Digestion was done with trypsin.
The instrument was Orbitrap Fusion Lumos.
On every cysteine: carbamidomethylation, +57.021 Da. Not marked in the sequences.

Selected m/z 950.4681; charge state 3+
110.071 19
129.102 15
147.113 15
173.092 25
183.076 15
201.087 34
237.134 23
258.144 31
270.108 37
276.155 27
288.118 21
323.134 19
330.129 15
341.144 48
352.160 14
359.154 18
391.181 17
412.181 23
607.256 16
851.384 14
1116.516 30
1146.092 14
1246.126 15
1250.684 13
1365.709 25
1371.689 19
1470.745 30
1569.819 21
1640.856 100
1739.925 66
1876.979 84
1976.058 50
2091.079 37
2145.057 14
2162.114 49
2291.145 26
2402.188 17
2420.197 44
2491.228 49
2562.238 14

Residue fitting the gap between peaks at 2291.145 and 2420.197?
It works out to 129.052, which fits glutamate (E) (residue mass 129.043).

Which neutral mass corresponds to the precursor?
Result 2848.382 Da; calc: (m/z − 1.00728) × 3.

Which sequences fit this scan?
EASAAEEADVHVAVVVRPGNAGLTDDEK (confidence 0.99)

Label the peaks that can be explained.
1640.856,y16
1876.979,y18
1739.925,y17
1976.058,y19
2162.114,y21
2491.228,y24
341.144,b4-H2O
2420.197,y23
270.108,b3-H2O
2091.079,y20
201.087,b2
258.144,y2-H2O
1116.516,y11
1470.745,y14
276.155,y2
2291.145,y22
173.092,a2
412.181,b5-H2O
237.134,int. VH
1569.819,y15
288.118,b3
110.071,immonium H
1371.689,y13
359.154,b4
2402.188,y23-H2O
391.181,y3
607.256,y5
183.076,b2-H2O
147.113,y1
129.102,y1-H2O
330.129,int. AEE
1246.126,y24 2+
1146.092,y22 2+
352.160,y6-NH3 2+

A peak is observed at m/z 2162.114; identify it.
Peak m/z 2162.114 -> y21: the last 21 residues (ADVHVAVVVRPGNAGLTDDEK), charge 1+.

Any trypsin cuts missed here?
No site was missed.